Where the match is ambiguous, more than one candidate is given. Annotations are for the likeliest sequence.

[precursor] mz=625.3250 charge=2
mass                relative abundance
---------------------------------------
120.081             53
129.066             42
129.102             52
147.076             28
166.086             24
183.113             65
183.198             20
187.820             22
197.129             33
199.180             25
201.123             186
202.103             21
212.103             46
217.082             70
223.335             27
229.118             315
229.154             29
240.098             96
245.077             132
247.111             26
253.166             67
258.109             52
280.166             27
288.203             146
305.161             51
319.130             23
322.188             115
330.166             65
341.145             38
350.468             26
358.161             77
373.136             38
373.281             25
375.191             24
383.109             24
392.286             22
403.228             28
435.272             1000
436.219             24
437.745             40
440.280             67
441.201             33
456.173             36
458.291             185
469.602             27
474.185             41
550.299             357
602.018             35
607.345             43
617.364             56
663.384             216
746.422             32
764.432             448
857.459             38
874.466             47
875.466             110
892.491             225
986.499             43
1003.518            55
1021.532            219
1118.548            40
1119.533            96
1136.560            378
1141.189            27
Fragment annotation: 166.086 [y1 +F] | 322.188 [y2 +R] | 435.272 [y3 +I] | 550.299 [y4 +D] | 663.384 [y5 +I] | 764.432 [y6 +T] | 892.491 [y7 +Q] | 1021.532 [y8 +E] | 1136.560 [y9 +D] | 229.118 [b2 +ID] | 358.161 [b3 +E] | 305.161 [y2-NH3] | 746.422 [y6-H2O] | 875.466 [y7-NH3] | 437.745 [y7-H2O^2+] | 1003.518 [y8-H2O] | 1118.548 [y9-H2O] | 1119.533 [y9-NH3] | 201.123 [a2] | 330.166 [a3] | 217.082 [int(DE-CO)] | 240.098 [int(EQ-H2O)] | 245.077 [int(DE)] | 258.109 [int(EQ)] | 373.136 [int(DEQ)] | 474.185 [int(DEQT)] | 120.081 [immonium F]
Proposed peptide: IDEQTIDIRF (0.99)
Formula: C55H88N14O19
Calculated monoisotopic mass: 1248.6350 Da
Share of listed intensity explained: 75%
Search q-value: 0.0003
From protein: J domain-containing protein (dnj-29, Q9U1V9)
Protein positions: 672-681
Taxon: Caenorhabditis elegans
Precursor neutral mass: 1248.635 Da
Order not fixed by the main ion series: none

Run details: Taxonomy: Caenorhabditis elegans. For digestion, chymotrypsin was used.